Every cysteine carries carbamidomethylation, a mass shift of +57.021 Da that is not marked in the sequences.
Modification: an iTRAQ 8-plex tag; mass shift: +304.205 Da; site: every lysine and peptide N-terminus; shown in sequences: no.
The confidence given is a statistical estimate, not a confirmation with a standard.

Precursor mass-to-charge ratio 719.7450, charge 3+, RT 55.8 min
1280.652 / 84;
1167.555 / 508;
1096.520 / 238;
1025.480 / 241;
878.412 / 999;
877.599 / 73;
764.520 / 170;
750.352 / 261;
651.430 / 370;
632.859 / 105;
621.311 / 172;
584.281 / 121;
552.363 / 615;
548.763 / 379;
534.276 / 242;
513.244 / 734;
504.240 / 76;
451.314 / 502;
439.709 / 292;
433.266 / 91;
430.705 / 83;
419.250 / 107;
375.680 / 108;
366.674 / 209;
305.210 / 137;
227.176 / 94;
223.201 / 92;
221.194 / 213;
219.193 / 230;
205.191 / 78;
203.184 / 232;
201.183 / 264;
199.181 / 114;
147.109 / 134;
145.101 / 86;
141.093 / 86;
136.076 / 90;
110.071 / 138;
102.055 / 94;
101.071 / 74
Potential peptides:
1. NDSEQFAALLLVTK, probability 99%
Chemical formula: C83[13C]14H161N23[15N]2O29 | Calculated monoisotopic mass: 2156.2302 Da | Precursor error: -7.9 ppm | Explained intensity: 57% | Bonds covered: 13 of 13 | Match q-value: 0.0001
Annotated peaks:
1280.652 / 84 [b9];
1167.555 / 508 [b8];
1096.520 / 238 [b7];
1025.480 / 241 [b6];
878.412 / 999 [b5];
877.599 / 73 [y5];
764.520 / 170 [y4];
750.352 / 261 [b4];
651.430 / 370 [y3];
632.859 / 105 [none];
621.311 / 172 [b3];
584.281 / 121 [none];
552.363 / 615 [y2];
548.763 / 379 [none];
534.276 / 242 [b2];
513.244 / 734 [none];
504.240 / 76 [none];
451.314 / 502 [y1];
439.709 / 292 [none];
433.266 / 91 [none];
430.705 / 83 [none];
419.250 / 107 [b1];
375.680 / 108 [none];
366.674 / 209 [none];
305.210 / 137 [tag ion];
227.176 / 94 [internal LL];
223.201 / 92 [none];
221.194 / 213 [none];
219.193 / 230 [none];
205.191 / 78 [none];
203.184 / 232 [none];
201.183 / 264 [none];
199.181 / 114 [internal LL-CO];
147.109 / 134 [none];
145.101 / 86 [none];
141.093 / 86 [none];
136.076 / 90 [none];
110.071 / 138 [none];
102.055 / 94 [Imm-E];
101.071 / 74 [Imm-Q]

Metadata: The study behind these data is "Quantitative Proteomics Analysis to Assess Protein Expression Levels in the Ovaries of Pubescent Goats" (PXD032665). Origin (species): Capra hircus. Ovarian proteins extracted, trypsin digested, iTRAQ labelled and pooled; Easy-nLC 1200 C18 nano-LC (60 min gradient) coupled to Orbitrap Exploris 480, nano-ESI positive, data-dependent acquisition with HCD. Protein cleavage by trypsin.